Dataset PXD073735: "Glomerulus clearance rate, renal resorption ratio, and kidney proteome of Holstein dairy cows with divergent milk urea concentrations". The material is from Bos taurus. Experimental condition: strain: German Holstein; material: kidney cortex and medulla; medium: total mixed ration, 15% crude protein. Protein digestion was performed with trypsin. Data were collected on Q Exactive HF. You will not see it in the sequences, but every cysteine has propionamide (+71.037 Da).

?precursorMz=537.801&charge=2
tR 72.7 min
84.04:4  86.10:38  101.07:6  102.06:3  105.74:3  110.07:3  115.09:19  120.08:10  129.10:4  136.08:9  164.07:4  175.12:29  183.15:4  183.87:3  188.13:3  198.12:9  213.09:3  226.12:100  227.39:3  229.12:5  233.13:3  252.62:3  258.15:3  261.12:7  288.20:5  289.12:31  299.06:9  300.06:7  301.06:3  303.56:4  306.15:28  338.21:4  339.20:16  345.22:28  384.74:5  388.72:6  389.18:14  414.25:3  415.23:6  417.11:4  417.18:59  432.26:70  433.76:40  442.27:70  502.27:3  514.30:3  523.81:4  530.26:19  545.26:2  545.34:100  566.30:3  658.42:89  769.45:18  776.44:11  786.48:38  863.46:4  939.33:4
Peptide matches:
1. [+27.9949]-YPQLLSGIR (confidence 0.90)
Mods: formylation on the N-terminus
Monoisotopic mass: 1073.5869 Da
Share of listed intensity explained: 83%
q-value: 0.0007
Precursor neutral mass: 1073.587 Da
Assignments:
  175.12 y1
  288.20 y2
  345.22 y3
  432.26 y4
  545.34 y5
  658.42 y6
  786.48 y7
  442.27 y8 2+
  289.12 b2
  417.18 b3
  530.26 b4
  414.25 y4-H2O
  415.23 y4-NH3
  769.45 y7-NH3
  384.74 y7-H2O 2+
  433.76 y8-NH3 2+
  164.07 a1
  261.12 a2
  389.18 a3
  198.12 int. PQ-CO
  226.12 int. PQ
  258.15 int. LSG
  339.20 int. PQL
  84.04 imm Q-NH3
  86.10 imm L/I
  101.07 imm Q
  136.08 imm Y